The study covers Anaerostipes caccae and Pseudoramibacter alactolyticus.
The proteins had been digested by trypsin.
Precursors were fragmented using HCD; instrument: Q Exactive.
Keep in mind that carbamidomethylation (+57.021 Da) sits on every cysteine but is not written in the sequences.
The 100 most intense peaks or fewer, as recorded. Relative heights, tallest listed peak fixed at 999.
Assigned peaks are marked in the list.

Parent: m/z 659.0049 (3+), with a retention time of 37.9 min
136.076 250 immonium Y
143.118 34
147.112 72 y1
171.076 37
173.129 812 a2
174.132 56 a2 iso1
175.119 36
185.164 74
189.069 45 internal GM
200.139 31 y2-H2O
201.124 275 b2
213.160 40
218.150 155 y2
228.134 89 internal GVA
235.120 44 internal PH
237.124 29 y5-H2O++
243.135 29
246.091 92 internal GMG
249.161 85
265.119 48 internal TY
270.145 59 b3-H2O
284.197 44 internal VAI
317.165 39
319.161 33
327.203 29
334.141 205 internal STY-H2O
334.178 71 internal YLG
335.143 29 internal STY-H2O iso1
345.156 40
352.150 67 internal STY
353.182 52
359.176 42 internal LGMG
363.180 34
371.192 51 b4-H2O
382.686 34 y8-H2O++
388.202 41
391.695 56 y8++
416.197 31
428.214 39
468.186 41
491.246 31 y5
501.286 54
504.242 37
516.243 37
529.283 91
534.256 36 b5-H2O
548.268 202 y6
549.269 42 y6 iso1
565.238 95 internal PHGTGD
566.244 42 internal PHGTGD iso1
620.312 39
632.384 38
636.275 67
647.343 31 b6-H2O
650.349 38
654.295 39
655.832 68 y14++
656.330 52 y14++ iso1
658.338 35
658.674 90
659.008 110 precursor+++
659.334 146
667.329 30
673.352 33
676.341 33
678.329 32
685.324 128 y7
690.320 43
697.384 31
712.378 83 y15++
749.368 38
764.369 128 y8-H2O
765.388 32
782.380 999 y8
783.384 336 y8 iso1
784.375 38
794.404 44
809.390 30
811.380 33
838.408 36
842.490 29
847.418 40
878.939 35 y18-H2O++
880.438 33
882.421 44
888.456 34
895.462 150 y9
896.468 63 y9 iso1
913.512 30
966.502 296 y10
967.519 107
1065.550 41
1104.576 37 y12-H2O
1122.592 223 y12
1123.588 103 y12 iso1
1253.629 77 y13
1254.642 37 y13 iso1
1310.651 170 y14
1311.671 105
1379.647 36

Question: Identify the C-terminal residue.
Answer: Lysine, i.e. K.

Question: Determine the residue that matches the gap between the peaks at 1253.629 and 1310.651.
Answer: The match is glycine (G): gap 57.022, residue mass 57.021.

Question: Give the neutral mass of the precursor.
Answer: 1973.993 Da. Working: subtract the proton mass 1.00728 from the m/z, then multiply by 3.

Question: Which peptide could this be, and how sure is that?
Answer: TVSTYLGMGVAIPHGTGDAK
ID confidence: very strong

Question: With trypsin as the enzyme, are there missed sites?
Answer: No site was missed.

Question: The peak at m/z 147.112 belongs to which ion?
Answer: m/z 147.112 is y1: the last residue (K), charge 1+.

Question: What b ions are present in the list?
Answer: b2.

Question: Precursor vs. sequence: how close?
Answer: We calculate m/z 659.0033, so the error is +2.4 ppm.